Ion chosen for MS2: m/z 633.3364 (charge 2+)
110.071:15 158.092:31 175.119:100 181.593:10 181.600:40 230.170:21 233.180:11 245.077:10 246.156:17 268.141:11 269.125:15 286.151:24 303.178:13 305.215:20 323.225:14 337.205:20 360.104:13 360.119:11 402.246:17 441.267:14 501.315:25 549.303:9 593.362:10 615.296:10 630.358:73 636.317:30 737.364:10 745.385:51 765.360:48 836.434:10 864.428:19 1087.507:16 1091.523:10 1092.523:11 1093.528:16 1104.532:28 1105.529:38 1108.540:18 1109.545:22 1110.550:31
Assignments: 175.119 y1 | 630.358 y5 | 745.385 y6 | 765.360 b4 | 158.092 y1-NH3 | 636.317 b3 | 501.315 y4 | 286.151 y2-NH3 | 305.215 cleaved tag | 864.428 b5 | 402.246 y3 | 360.104 DDE internal | 303.178 y2 | 245.077 DE internal | 836.434 a5 | 737.364 a4
Candidate: [+304.2071]-TDDEVVQR
Estimated confidence: secure, 99%
Alternatives: none in contention
Elemental formula: C46[13C]7H89N13[15N]2O20 | Calculated monoisotopic mass: 1264.6584 Da | Error: -0.1 ppm | Share of listed intensity explained: 54% | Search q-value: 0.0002 | Taxon: Mus musculus | Measured neutral mass: 1264.658 Da

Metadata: Taxon: Mus musculus. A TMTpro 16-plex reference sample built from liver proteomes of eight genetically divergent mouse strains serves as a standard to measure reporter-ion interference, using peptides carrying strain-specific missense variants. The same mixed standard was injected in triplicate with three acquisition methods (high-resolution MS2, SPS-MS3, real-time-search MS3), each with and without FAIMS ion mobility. Experimental condition: material: liver; mixed channels: liver from 8 mouse strains (129S1/SvImJ, A/J, C57BL/6J, CAST/EiJ, NOD/ShiLtJ, NZO/HlLtJ, PWK/PhJ, WSB/EiJ). The sample was digested using trypsin. Spectra were recorded on Orbitrap Eclipse using HCD fragmentation.